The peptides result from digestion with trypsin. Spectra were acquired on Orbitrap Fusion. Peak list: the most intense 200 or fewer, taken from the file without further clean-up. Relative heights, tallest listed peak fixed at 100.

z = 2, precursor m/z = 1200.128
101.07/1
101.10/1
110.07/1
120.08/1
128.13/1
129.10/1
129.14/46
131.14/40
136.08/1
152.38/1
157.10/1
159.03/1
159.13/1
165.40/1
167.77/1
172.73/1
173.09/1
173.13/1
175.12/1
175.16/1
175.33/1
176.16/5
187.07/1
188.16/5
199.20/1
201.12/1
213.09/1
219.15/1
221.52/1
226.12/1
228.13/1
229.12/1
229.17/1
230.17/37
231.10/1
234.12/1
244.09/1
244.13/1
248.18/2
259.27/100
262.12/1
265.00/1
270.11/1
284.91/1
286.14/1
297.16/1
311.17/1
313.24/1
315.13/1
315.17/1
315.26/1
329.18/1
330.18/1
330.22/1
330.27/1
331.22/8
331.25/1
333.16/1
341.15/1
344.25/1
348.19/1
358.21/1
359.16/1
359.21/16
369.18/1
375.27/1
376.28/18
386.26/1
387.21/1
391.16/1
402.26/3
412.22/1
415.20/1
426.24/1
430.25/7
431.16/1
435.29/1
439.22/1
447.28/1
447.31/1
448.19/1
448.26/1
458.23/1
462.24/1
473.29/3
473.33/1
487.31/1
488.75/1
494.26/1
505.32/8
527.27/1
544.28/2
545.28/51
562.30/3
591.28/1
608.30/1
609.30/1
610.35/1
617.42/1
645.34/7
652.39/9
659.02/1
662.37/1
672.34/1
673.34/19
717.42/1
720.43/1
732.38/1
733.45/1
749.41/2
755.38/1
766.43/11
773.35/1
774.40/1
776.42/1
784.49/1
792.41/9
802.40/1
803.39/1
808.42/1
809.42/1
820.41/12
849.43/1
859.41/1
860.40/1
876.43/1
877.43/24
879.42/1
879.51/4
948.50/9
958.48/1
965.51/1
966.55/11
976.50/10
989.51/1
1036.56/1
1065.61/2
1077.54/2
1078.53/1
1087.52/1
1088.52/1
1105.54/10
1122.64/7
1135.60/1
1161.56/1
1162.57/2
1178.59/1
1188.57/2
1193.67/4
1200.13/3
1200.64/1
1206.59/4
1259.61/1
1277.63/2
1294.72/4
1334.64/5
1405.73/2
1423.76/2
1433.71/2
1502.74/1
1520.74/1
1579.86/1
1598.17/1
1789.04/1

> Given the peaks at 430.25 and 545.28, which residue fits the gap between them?
The match is aspartate (D): gap 115.03, residue mass 115.03.

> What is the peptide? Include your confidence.
[+229.1629]-EADQFGVETAGVSLNFEK[+229.1629]
Reliability: 0.99
Next best: none close

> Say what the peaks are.
b3 = 545.28 | reporter ion = 129.14 | reporter ion = 131.14 | tag ion = 230.17 | b6 = 877.43 | b4 = 673.34 | y1 = 376.28 | b1 = 359.21 | b5 = 820.41 | y4 = 766.43 | y6 = 966.55 | b7 = 976.50 | b8 = 1105.54 | a7 = 948.50 | y3 = 652.39 | a5 = 792.41 | y2 = 505.32 | a1 = 331.22 | y8 = 1122.64 | a4 = 645.34 | b2 = 430.25 | b11 = 1334.64 | y5 = 879.51 | y9 = 1193.67 | b9 = 1206.59 | y10 = 1294.72 | a2 = 402.26 | prec 2+ = 1200.13 | b10 = 1277.63 | y4-NH3 = 749.41 | b9-H2O = 1188.57 | a8 = 1077.54 | b12 = 1433.71 | y7 = 1065.61 | y11 = 1423.76 | int(SLN) = 315.17 | b3-H2O = 527.27 | b10-H2O = 1259.61 | y13 = 1579.86 | reporter ion = 128.13 | b6-NH3 = 860.40 | a9 = 1178.59 | y2-H2O = 487.31 | immonium F = 120.08 | a6 = 849.43 | b8-H2O = 1087.52 | int(DQ) = 244.09 | int(SL) = 201.12 | int(GV-CO) = 129.10 | int(SL-CO) = 173.13 | int(ADQ) = 315.13 | b13-H2O = 1502.74 | b13 = 1520.74 | int(TAGV) = 329.18 | int(NF) = 262.12 | b6-H2O = 859.41 | int(LN) = 228.13 | b5-H2O = 802.40 | int(ET-H2O) = 213.09 | int(GVS) = 244.13 | immonium Q = 101.07 | prec 2+ isotope = 1200.64 | int(GVE) = 286.14 | int(NF-CO) = 234.12 | int(GVS-H2O) = 226.12 | int(ETAG) = 359.16 | b7-H2O = 958.48 | int(SLNF) = 462.24 | int(VE) = 229.12 | int(DQF) = 391.16 | int(AD) = 187.07 | int(DQFG) = 448.19 | int(TA) = 173.09 | int(QFG) = 333.16 | int(GV) = 157.10 | int(SLN-H2O) = 297.16 | int(ET) = 231.10 | b8-H2O isotope = 1088.52

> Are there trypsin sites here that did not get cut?
None present.

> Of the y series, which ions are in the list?
y1, y2, y3, y4, y5, y6, y7, y8, y9, y10, y11 and y13.

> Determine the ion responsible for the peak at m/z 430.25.
The peak at m/z 430.25 is assigned to b2, which represents the first 2 residues (EA), charge 1+.